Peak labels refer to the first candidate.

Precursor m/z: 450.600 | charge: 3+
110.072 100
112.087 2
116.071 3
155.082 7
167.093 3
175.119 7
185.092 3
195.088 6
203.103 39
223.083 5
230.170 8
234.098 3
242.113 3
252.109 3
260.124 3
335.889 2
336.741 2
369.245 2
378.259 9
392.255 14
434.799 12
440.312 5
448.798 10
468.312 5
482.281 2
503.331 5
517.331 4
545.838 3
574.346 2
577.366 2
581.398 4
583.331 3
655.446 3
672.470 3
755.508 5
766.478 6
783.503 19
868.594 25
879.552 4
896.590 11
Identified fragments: 110.072: H immonium | 203.103: y2 | 868.594: a6 | 783.503: b5 | 392.255: b5 2+ | 896.590: b6 | 448.798: b6 2+ | 230.170: tag ion | 155.082: GP internal | 766.478: b5-NH3 | 195.088: HG internal | 755.508: a5 | 468.312: b2-NH3 | 581.398: b3-NH3 | 517.331: b7 2+ | 260.124: y3 | 242.113: y3-H2O | 252.109: HGG internal | 167.093: HG-CO internal | 655.446: b4 | 185.092: y2-H2O | 545.838: b8 2+ | 112.087: R-NH3 immonium | 574.346: b9 2+
Leading candidate: [+229.1629]-RVLGQLHGGPS
ID confidence: 99%
Close rivals: none
Modified residues: a TMT 6/10/11-plex tag on the N-terminus
Bond coverage: 6 of 10
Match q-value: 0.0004
Stretches of unproven order: R1-G4, P10-S11

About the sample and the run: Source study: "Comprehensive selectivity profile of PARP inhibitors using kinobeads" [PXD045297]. The sample material stems from Homo sapiens. Recorded for this sample: material: lysate mix of HEK293, K-562, HepG2 cells and placenta; method: kinobeads pull-down, TMT labelled. Digestion was done with trypsin.